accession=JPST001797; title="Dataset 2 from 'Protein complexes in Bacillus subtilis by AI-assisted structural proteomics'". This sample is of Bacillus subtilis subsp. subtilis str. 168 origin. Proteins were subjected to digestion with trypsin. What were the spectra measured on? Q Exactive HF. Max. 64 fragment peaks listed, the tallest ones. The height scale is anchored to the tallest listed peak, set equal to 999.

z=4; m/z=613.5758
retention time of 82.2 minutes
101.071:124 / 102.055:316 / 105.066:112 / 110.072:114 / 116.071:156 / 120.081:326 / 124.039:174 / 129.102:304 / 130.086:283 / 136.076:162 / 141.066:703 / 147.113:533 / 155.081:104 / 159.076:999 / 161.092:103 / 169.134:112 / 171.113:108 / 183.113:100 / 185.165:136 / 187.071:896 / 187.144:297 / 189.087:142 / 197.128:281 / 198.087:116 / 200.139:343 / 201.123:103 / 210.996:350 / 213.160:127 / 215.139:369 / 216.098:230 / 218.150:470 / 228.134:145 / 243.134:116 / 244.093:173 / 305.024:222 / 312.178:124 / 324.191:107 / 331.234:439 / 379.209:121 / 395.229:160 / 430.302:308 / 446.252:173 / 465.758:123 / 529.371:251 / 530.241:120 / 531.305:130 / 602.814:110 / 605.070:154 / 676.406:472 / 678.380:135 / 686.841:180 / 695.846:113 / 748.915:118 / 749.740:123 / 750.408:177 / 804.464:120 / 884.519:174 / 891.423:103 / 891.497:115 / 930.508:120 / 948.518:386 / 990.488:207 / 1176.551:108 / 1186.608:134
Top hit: GEGPEDLHELVLTLGSQM(+15.99)VVLAK (0.99)
Modifications: oxidation on M18
Precursor error: +0.6 ppm
Explained intensity: 67%
Bonds covered: 13 of 22
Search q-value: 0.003
Organism: Bacillus subtilis
Order not fixed by the main ion series: G1-E2, P4-V11, L12-T13
Peak identities:
101.071 → immonium Q
102.055 → immonium E
110.072 → immonium H
129.102 → y1-H2O
130.086 → y1-NH3
147.113 → y1
155.081 → int(GP)
159.076 → a2
171.113 → int(LG)
185.165 → int(LV-CO)
187.071 → b2
187.144 → int(LT-CO)
197.128 → int(LT-H2O)
200.139 → y2-H2O
201.123 → y2-NH3
213.160 → int(LV)
215.139 → int(LT)
216.098 → a3
218.150 → y2
243.134 → int(EL)
244.093 → b3
331.234 → y3
430.302 → y4
446.252 → y8²⁺
465.758 → y9-H2O²⁺
529.371 → y5
530.241 → b10-H2O²⁺
531.305 → y10²⁺
676.406 → y6
686.841 → b13-H2O²⁺
695.846 → b13²⁺
804.464 → y7
884.519 → y9-CH4SO
891.497 → y8
930.508 → y9-H2O
948.518 → y9
1176.551 → b11